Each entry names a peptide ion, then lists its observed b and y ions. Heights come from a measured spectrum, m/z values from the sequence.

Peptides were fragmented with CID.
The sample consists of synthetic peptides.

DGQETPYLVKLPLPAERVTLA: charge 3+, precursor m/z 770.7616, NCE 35
301.1143 | 2 b3
428.7480 | 19 y8++
430.1569 | 4 b4
531.2045 | 8 b5
533.8164 | 16 y10++
559.3562 | 1 y5
566.2877 | 1 b10++
590.3585 | 4 y11++
622.8297 | 5 b11++
628.2573 | 1 b6
654.4059 | 13 y12++
671.3561 | 5 b12++
688.3988 | 3 y6
703.9401 | 12 y13++
727.8981 | 13 b13++
759.4359 | 6 y7
760.4822 | 2 y14++
791.3206 | 1 b7
842.0138 | 2 y15++
856.4887 | 40 y8
890.5402 | 100 y16++
904.4047 | 4 b8
941.0640 | 37 y17++
954.5149 | 2 b17++
969.5728 | 4 y9
1003.4731 | 11 b9
1005.5853 | 41 y18++
1054.5730 | 11 b19++
1066.6255 | 23 y10
1069.6146 | 2 y19++
1131.5681 | 2 b10
1179.7096 | 1 y11
1244.6521 | 7 b11
1454.7889 | 4 b13

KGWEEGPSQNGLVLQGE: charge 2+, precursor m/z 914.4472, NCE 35
333.1405 | 11 y3
372.2030 | 3 b3
446.2245 | 34 y4
501.2456 | 7 b4
545.2930 | 14 y5
585.7623 | 1 b11++
630.2882 | 18 b5
642.3044 | 7 b12++
658.3770 | 3 y6
687.3097 | 11 b6
691.8386 | 35 b13++
715.3985 | 8 y7
748.3806 | 33 b14++
784.3624 | 15 b7
812.4099 | 100 b15++
829.4414 | 12 y8
840.9207 | 62 b16++
871.3945 | 8 b8
957.5000 | 3 y9
999.4531 | 18 b9
1113.4960 | 13 b10
1141.5848 | 8 y11
1170.5175 | 6 b11
1198.6062 | 17 y12
1283.6014 | 42 b12
1327.6488 | 7 y13
1382.6699 | 83 b13
1456.6914 | 3 y14
1495.7540 | 40 b14

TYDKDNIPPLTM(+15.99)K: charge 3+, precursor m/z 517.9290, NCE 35
265.1183 | 2 b2
351.6964 | 100 y6++
425.7007 | 24 b7++
465.2599 | 4 y8++
474.2271 | 8 b8++
508.2402 | 7 b4
586.8208 | 2 y10++
605.3327 | 12 y5
644.3343 | 13 y11++
702.3855 | 35 y6
703.3370 | 11 b12++
725.8660 | 1 y12++
737.3101 | 6 b6
850.3941 | 36 b7

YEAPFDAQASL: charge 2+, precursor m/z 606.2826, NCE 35
219.1339 | 23 y2
290.1711 | 27 y3
293.1132 | 50 b2
364.1503 | 85 b3
418.2296 | 46 y4
461.2031 | 19 b4
489.2667 | 54 y5
723.2985 | 54 b6
751.3621 | 12 y7
794.3356 | 58 b7
848.4149 | 100 y8
919.4520 | 8 y9
922.3941 | 62 b8
993.4312 | 50 b9
1080.4633 | 31 b10

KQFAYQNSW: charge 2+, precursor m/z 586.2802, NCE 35
205.0972 | 37 y1
257.1608 | 7 b2
292.1292 | 33 y2
404.2292 | 28 b3
406.1721 | 28 y3
440.7192 | 2 b7++
475.2664 | 81 b4
484.2352 | 30 b8++
534.2307 | 63 y4
638.3297 | 100 b5
697.2940 | 51 y5
766.3882 | 63 b6
768.3311 | 26 y6
880.4312 | 37 b7
915.3995 | 16 y7
967.4632 | 98 b8

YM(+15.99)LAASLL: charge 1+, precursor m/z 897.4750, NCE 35
311.1060 | 2 b2
332.2180 | 3 y3
403.2551 | 3 y4
424.1901 | 6 b3
474.2922 | 2 y5
495.2272 | 8 b4
566.2643 | 17 b5
587.3763 | 9 y6
653.2963 | 22 b6
766.3804 | 100 b7

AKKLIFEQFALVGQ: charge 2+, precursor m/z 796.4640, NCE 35
328.2343 | 8 b3
441.3184 | 24 b4
487.2875 | 20 y5
553.3239 | 8 b9++
554.4025 | 100 b5
634.3559 | 28 y6
645.3845 | 24 b11++
694.9186 | 40 b12++
696.8979 | 48 y12++
701.4709 | 80 b6
723.4294 | 8 b13++
760.9454 | 44 y13++
762.4145 | 32 y7
830.5134 | 64 b7
891.4570 | 24 y8
958.5720 | 56 b8
1038.5255 | 48 y9
1105.6405 | 52 b9
1151.6095 | 8 y10
1176.6776 | 4 b10
1264.6936 | 4 y11
1392.7886 | 16 y12

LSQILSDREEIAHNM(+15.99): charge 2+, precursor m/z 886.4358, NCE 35
280.0962 | 6 y2
329.1819 | 3 b3
417.1551 | 18 y3
442.2660 | 4 b4
488.1922 | 18 y4
555.3501 | 4 b5
601.2762 | 11 y5
642.3821 | 1 b6
665.8065 | 4 y11++
678.3619 | 1 b12++
722.3484 | 6 y12++
730.3188 | 6 y6
746.8914 | 45 b13++
757.4091 | 6 b7
786.3777 | 8 y13++
803.9128 | 100 b14++
829.8938 | 6 y14++
859.3615 | 3 y7
913.5101 | 4 b8
1015.4626 | 21 y8
1042.5527 | 8 b9
1130.4895 | 4 y9
1171.5953 | 38 b10
1217.5215 | 15 y10
1284.6794 | 69 b11
1330.6056 | 7 y11
1355.7166 | 76 b12
1443.6897 | 1 y12
1492.7754 | 23 b13

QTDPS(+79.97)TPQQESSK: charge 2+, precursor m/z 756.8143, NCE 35
230.1135 | 2 b2
321.1768 | 6 y3
345.1405 | 8 b3
450.2195 | 6 y4
536.2213 | 32 y9++
578.2780 | 10 y5
584.7477 | 100 y10++
642.2612 | 7 y11++
692.7850 | 7 y12++
710.2393 | 7 b6
803.3893 | 44 y7
904.4371 | 5 y8
1071.4354 | 6 y9
1168.4882 | 33 y10

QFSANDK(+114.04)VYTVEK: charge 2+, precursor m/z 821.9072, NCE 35
276.1343 | 24 b2
363.1663 | 4 b3
375.2238 | 20 y3
434.2034 | 2 b4
453.2092 | 2 b7++
476.2715 | 59 y4
490.7742 | 2 y7++
502.7434 | 2 b8++
548.2463 | 6 b5
584.2751 | 1 b9++
605.3091 | 23 y9++
639.3348 | 100 y5
640.8277 | 39 y10++
663.2733 | 8 b6
684.3437 | 46 y11++
738.4033 | 36 y6
748.8544 | 8 b12++
757.8779 | 10 y12++
905.4112 | 5 b7
980.5411 | 42 y7
1004.4796 | 10 b8
1095.5681 | 21 y8
1167.5430 | 7 b9
1209.6110 | 20 y9
1268.5906 | 4 b10
1280.6481 | 8 y10
1367.6802 | 28 y11
1496.7015 | 3 b12